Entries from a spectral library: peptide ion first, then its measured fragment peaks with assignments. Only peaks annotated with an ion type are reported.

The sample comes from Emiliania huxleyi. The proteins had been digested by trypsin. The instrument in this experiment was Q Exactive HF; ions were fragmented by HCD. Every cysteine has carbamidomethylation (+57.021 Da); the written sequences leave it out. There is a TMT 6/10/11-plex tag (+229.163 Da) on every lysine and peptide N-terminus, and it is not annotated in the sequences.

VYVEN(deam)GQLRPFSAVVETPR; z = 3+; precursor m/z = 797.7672
• 112.087, 3.1 [Imm-R-17]
• 120.081, 5.6 [Imm-F]
• 136.076, 12.1 [Imm-Y]
• 158.093, 5.5 [y1-17]
• 175.119, 16.4 [y1]
• 230.170, 100.0 [whole tag]
• 255.145, 10.0 [y2-17]
• 272.172, 5.8 [y2]
• 301.244, 13.7 [a1]
• 329.239, 17.2 [b1]
• 373.220, 8.1 [y3]
• 455.273, 2.8 [int. GQLR]
• 492.302, 10.8 [b2]
• 591.371, 7.0 [b3]
• 720.413, 3.3 [b4]
• 778.931, 10.3 [y14(2+)]
• 835.440, 8.1 [b5]
• 846.450, 4.6 [b13(2+)]
• 1102.589, 9.5 [y10]
Certainty: 0.99